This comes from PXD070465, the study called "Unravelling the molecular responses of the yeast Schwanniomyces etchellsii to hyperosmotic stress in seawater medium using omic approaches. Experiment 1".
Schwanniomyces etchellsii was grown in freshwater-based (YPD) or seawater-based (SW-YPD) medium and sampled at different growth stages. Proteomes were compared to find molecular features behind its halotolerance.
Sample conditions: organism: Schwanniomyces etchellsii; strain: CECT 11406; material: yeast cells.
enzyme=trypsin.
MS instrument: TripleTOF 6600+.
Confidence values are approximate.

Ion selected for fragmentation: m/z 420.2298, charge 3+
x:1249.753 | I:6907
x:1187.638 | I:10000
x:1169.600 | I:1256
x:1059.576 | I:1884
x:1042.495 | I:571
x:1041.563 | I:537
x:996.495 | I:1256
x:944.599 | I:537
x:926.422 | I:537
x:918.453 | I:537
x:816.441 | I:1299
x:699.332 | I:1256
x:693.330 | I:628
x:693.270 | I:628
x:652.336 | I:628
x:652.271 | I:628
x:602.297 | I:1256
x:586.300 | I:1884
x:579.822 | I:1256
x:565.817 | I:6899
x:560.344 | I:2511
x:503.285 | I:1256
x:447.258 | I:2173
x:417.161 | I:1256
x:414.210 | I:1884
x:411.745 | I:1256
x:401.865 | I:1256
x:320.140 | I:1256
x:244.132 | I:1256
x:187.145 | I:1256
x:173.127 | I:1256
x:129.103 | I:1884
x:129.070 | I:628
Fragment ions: y1-18 = 129.103, y4 = 447.258, y5 = 560.344, y11(2+) = 565.817, b8 = 699.332, y8 = 816.441, y10-18 = 1041.563, y10 = 1059.576, y12 = 1187.638
Sequence: AGADKAANLNSVK
Est. probability: 0.99
Chemical formula: C52H91N17O19
Error: -0.1 ppm
Matched intensity: 48%
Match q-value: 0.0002
Measured neutral mass: 1257.668 Da